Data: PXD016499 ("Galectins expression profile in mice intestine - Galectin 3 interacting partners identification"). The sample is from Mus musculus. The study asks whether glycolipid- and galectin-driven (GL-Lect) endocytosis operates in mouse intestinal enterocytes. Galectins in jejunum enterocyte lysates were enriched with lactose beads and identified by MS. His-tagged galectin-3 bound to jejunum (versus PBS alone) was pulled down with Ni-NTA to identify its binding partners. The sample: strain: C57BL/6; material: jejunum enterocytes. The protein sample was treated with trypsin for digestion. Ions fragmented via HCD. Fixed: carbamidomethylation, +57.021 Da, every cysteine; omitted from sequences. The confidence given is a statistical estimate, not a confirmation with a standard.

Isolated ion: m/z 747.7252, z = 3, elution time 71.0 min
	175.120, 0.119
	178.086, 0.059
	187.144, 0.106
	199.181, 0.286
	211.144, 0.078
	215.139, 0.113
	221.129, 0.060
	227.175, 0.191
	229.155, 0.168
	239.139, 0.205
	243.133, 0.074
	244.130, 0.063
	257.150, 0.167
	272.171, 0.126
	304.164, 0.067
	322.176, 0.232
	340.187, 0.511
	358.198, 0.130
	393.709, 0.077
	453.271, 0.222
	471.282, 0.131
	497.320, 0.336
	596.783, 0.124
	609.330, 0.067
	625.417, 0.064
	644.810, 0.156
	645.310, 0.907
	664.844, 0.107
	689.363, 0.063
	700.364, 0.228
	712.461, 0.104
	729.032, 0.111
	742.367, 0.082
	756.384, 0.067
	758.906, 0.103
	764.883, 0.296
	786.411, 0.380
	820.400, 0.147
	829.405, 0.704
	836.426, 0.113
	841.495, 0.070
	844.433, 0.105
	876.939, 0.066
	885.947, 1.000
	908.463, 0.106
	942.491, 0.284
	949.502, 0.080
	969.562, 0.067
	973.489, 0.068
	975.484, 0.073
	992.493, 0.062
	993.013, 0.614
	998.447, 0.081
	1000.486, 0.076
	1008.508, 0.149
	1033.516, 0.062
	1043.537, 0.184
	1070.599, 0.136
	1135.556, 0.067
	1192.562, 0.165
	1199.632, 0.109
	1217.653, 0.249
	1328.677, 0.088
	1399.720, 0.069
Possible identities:
#1 [+42.0106]-LTTIIEEAEETQESKPKPR [0.85]
Modified residues: acetylation on the N-terminus | Formula: C96H161N25O36 | Monoisotopic mass: 2240.1536 Da | Error: +0.1 ppm | Explained intensity: 62% | Bonds covered: 15 of 18 | Species: Mus musculus
Ion assignments:
mz,ion
175.120,y1
272.171,y2
497.320,y4
625.417,y5
841.495,y7
1070.599,y9
1199.632,y10
1328.677,y11
664.844,y11++
1399.720,y12
700.364,y12++
764.883,y13++
829.405,y14++
885.947,y15++
942.491,y16++
993.013,y17++
1043.537,y18++
257.150,b2
358.198,b3
471.282,b4
820.400,y14-H2O++
876.939,y15-H2O++
239.139,b2-H2O
340.187,b3-H2O
453.271,b4-H2O
229.155,a2
187.144,int. TI-CO
199.181,int. II-CO
215.139,int. TI
227.175,int. II
243.133,int. IE